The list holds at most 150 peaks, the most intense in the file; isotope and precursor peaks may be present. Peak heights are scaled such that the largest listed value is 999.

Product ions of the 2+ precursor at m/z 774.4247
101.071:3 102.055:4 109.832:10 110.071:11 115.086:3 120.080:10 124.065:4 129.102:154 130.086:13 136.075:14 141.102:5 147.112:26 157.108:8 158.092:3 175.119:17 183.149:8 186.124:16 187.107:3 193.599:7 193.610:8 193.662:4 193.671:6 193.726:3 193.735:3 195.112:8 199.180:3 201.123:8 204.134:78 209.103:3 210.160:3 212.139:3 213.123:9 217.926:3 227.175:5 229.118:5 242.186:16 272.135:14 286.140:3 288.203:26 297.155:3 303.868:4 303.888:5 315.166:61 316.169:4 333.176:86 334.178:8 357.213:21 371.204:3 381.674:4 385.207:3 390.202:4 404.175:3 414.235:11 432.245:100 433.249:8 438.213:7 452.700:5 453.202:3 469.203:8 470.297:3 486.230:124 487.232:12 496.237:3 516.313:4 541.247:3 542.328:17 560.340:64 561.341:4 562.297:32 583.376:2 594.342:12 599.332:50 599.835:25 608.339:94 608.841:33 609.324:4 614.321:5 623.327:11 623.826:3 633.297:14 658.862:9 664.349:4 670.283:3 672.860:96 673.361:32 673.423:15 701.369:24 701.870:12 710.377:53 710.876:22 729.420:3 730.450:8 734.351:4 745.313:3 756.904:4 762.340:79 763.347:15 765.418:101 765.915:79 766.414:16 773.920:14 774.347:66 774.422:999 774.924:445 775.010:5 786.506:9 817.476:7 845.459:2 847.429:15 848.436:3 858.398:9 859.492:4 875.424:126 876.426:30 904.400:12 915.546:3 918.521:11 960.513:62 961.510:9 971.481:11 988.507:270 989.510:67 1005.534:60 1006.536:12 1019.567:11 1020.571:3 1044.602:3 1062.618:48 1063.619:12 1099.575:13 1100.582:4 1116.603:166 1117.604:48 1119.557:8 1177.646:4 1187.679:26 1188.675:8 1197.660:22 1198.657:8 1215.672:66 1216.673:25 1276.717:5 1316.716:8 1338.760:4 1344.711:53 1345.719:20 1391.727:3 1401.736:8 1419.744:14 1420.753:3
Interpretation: RDVDFELIKVEGK
Estimated confidence: 99%
Mods: none; Chemical formula: C69H114N18O22; Mass error: -0.4 ppm; Bond coverage: 12 of 12; Protein match: T-complex protein 1 subunit epsilon (CCT5, P48643); Neutral mass: 1546.835 Da; Residues the ladder does not order: none
Fragment matches:
immonium E 102.06
immonium F 120.08
y1-H2O 129.10
y1-NH3 130.09
y1 147.11
y2-H2O 186.12
y2-NH3 187.11
LI-CO internal 199.18
VE-CO internal 201.12
y2 204.13
LI internal 227.18
VE internal 229.12
IK internal 242.19
b2 272.14
VEG internal 286.14
y3-H2O 315.17
y3-H2O isotope 316.17
y3 333.18
y3 isotope 334.18
KVE internal 357.21
b3 371.20
b6++ 381.67
FEL internal 390.20
y4-H2O 414.24
y4 432.25
y4 isotope 433.25
b7++ 438.21
b4-NH3 469.20
IKVE internal 470.30
b4 486.23
b4 isotope 487.23
y5-H2O 542.33
y5 560.34
y5 isotope 561.34
b10-H2O++ 599.33
b10-H2O++ isotope 599.84
b10++ 608.34
b10++ isotope 608.84
b5 633.30
b11-NH3++ 664.35
b11++ 672.86
b11++ isotope 673.36
y6 673.42
b12++ 701.37
b12++ isotope 701.87
b6-NH3 745.31
b6 762.34
b6 isotope 763.35
prec-H2O++ 765.42
prec-H2O++ isotope 765.92
prec-H2O++ 2nd isotope 766.41
prec++ 774.42
prec++ isotope 774.92
y7 786.51
a7 847.43
a7 isotope 848.44
b7-NH3 858.40
b7 875.42
b7 isotope 876.43
y8 915.55
a8 960.51
a8 isotope 961.51
b8-NH3 971.48
b8 988.51
b8 isotope 989.51
y9-H2O 1044.60
y9 1062.62
y9 isotope 1063.62
b9-NH3 1099.58
b9-NH3 isotope 1100.58
b9 1116.60
b9 isotope 1117.60
y10 1177.65
a10 1187.68
a10 isotope 1188.68
b10-H2O 1197.66
b10-H2O isotope 1198.66
b10 1215.67
b10 isotope 1216.67
y11 1276.72
a11 1316.72
b11 1344.71
b11 isotope 1345.72
y12 1391.73
b12 1401.74

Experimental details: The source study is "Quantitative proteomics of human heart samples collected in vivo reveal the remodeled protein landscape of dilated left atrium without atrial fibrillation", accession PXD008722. Species of origin: Homo sapiens. Conditions of this sample: material: right atrium biopsy; clinical group: mitral valve regurgitation; fraction: 10. Digestion of the proteins employed trypsin. For these measurements the instrument was Q Exactive and fragmentation was done by HCD.